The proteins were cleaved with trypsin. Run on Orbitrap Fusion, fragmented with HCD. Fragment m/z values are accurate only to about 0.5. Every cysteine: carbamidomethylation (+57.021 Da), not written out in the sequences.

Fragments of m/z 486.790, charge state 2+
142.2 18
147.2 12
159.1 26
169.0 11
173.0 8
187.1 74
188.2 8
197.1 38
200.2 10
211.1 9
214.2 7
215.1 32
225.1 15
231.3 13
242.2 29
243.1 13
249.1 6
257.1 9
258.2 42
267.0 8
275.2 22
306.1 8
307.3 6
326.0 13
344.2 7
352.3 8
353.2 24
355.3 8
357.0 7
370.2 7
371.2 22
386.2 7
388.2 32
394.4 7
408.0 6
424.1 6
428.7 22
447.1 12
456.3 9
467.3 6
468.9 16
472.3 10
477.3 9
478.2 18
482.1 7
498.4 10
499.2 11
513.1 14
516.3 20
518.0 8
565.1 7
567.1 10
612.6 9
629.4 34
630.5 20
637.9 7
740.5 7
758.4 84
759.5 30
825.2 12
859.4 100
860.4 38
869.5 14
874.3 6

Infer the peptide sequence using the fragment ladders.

At charge 2+, a precursor m/z of 486.790 gives a neutral mass of 971.565 Da.

y ions: C-terminus first, starting mass water plus a proton (19.018):
y1 147.2: +128.2 = K/Q
y2 275.2: +128.0 = K/Q
y3 388.2: +113.0 = L/I
y4 516.3: +128.1 = K/Q
y5 629.4: +113.1 = L/I
y6 758.4: +129.0 = E
y7 859.4: +101.0 = T
Mass difference, last y ion to MH+: 113.2 = L/I

b-ion series, N-terminus onward, starting at 1.007 (a proton):
b2 215.1: +214.1 = tentatively D + V, or L/I + T, order unknown
b3 344.2: +129.1 = E

Match: ITELQIQK, calculated mass 971.565 Da. Telling L from I or K from Q takes more than these masses.

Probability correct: 99%
Fragment ions: 147.2 [y1] | 187.1 [a2] | 197.1 [b2-18] | 215.1 [b2] | 257.1 [y2-18] | 275.2 [y2] | 344.2 [b3] | 370.2 [y3-18] | 371.2 [y3-17] | 388.2 [y3] | 516.3 [y4] | 629.4 [y5] | 740.5 [y6-18] | 758.4 [y6] | 759.5 [y6 isotope] | 859.4 [y7] | 860.4 [y7 isotope]